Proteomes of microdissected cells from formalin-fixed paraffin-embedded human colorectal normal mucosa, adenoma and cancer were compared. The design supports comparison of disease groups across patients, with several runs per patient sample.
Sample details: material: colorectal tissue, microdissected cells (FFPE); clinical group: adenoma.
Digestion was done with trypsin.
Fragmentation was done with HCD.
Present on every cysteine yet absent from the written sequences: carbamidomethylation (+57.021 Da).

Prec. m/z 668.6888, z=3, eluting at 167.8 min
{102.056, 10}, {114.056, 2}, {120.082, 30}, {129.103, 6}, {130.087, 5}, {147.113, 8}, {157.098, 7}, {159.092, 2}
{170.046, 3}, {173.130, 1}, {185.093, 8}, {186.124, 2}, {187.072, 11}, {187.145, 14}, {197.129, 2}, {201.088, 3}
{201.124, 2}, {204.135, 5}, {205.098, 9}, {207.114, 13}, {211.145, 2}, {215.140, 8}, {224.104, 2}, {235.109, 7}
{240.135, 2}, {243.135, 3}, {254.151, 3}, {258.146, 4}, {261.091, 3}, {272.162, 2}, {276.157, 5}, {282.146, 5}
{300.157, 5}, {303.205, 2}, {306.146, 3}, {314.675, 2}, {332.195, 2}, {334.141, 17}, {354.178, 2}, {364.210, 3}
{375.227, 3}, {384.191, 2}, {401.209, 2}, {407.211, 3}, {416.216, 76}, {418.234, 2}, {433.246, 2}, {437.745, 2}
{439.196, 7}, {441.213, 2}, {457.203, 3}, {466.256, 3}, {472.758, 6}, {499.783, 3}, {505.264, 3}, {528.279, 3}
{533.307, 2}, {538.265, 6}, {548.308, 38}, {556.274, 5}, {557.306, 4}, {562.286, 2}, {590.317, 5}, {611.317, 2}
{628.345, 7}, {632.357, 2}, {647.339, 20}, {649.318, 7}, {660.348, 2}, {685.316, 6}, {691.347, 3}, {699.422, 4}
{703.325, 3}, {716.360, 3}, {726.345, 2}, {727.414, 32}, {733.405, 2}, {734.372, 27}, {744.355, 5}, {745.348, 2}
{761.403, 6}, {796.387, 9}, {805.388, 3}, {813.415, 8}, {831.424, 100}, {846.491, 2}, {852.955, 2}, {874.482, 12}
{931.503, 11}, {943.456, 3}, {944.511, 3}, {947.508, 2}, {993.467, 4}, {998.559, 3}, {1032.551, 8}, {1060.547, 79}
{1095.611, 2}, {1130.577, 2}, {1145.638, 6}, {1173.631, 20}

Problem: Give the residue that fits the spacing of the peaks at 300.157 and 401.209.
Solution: The observed gap, 101.052, agrees with the residue mass of threonine (T), 101.048.

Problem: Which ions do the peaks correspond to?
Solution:
147.113 y1 +K
276.157 y2 +E
375.227 y3 +V
590.317 y6 +GGT
647.339 y7 +G
734.372 y8 +S
831.424 y9 +P
416.216 y9^2+
944.511 y10 +L
472.758 y10^2+
1130.577 y12 +GE
852.955 y17^2+
114.056 b1 +[+42.0106]-A
201.088 b2 +S
300.157 b3 +V
401.209 b4 +T
557.306 b5 +R
628.345 b6 +A
314.675 b6^2+
727.414 b7 +V
364.210 b7^2+
874.482 b8 +F
437.745 b8^2+
931.503 b9 +G
466.256 b9^2+
1060.547 b10 +E
1173.631 b11 +L
129.103 y1-H2O
130.087 y1-NH3
258.146 y2-H2O
716.360 y8-H2O
813.415 y9-H2O
407.211 y9-H2O^2+
528.279 y11-H2O^2+
282.146 b3-H2O
611.317 b6-NH3
272.162 a3
699.422 a7
846.491 a8
1032.551 a10
1145.638 a11
157.098 int(PS-CO)
173.130 int(VT-CO)
185.093 int(PS)
187.072 int(GE)
201.124 int(VT)
205.098 int(FG)
211.145 int(LP)
215.140 int(EL-CO)
243.135 int(EL)
334.141 int(FGE)
457.203 int(PSGGGT)
102.056 immonium E
120.082 immonium F

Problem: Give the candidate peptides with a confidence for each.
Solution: [+42.0106]-ASVTRAVFGELPSGGGTVEK (secure)

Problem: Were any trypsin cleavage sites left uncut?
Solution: Cleavage was missed after R5, for a total of 1.

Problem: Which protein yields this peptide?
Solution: Galactose mutarotase (GALM, Q96C23), residues 2 to 21.